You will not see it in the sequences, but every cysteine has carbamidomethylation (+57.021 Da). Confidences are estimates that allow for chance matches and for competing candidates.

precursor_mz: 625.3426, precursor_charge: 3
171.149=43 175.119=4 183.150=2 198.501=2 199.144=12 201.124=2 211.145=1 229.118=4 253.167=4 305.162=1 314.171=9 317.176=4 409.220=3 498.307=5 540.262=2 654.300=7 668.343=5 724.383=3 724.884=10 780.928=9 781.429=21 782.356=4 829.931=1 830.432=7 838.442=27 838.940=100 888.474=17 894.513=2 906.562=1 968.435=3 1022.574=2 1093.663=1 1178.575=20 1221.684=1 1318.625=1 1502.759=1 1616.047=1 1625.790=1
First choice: VVDLLRPIWQNMSFR (confidence 99%)
Modified residues: none; Formula: C86H136N24O21S; Calculated mass: 1873.0033 Da; Backbone bonds with an ion: 10 of 14; Measured neutral mass: 1873.006 Da
Peak identities:
  171.149 a2
  175.119 y1
  183.150 int(PI-28)
  199.144 b2
  201.124 int(DL-28)
  211.145 int(PI)
  229.118 int(DL)
  305.162 y2-17
  314.171 b3
  409.220 y3
  540.262 y4
  654.300 y5
  724.383 y11^2+
  724.884 b12-17^2+
  780.928 y12^2+
  782.356 y6
  829.931 y13-17^2+
  838.442 y13^2+
  968.435 y7
  1178.575 y9

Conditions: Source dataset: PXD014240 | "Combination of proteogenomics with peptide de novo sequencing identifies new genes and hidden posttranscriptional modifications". Organism of origin: Sordaria macrospora. Conditions of this sample: strain: R19027 (wild type); genotype: wild type; genome: PRJNA391581; material: mycelium; time: 7 days; medium: BMM liquid medium; method: trypsin digestion, pH 8. The protease used was trypsin.